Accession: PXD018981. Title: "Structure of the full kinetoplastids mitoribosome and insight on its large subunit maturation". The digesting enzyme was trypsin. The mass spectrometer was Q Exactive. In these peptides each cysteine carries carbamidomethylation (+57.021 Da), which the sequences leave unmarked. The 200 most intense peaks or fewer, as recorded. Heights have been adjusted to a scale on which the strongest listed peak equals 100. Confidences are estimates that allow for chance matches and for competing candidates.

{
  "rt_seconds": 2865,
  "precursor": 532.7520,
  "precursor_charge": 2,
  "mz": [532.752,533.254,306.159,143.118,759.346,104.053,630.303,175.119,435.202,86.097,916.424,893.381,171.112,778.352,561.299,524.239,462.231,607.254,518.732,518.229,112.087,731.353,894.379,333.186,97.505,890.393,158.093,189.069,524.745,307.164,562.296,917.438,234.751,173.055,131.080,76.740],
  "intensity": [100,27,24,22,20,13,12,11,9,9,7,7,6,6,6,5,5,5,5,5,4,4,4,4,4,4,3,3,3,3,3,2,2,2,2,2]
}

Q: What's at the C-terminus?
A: Arginine [R].

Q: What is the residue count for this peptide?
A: It has 9 residues.

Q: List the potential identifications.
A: MGLRGDEMR
Match confidence: 99%

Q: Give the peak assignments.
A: 86.097 imm. L/I; 104.053 imm. M; 112.087 imm. R-NH3; 143.118 internal GL-CO; 158.093 y1-NH3; 171.112 internal GL; 173.055 internal GD; 175.119 y1; 189.069 b2; 306.159 y2; 307.164 y2 isotope; 435.202 y3; 524.239 precursor-NH3^2+; 524.745 precursor-NH3^2+ isotope; 532.752 precursor^2+; 533.254 precursor^2+ isotope; 607.254 y5; 630.303 b6; 731.353 a7; 759.346 b7; 890.393 b8; 916.424 y8-NH3

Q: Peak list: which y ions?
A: y1, y2, y3 and y5.

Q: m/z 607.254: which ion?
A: m/z 607.254 is due to y5, that is, the last 5 residues (GDEMR), charge 1+.

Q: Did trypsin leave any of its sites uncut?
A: 1, namely after R4.

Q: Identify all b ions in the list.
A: b2, b6, b7 and b8.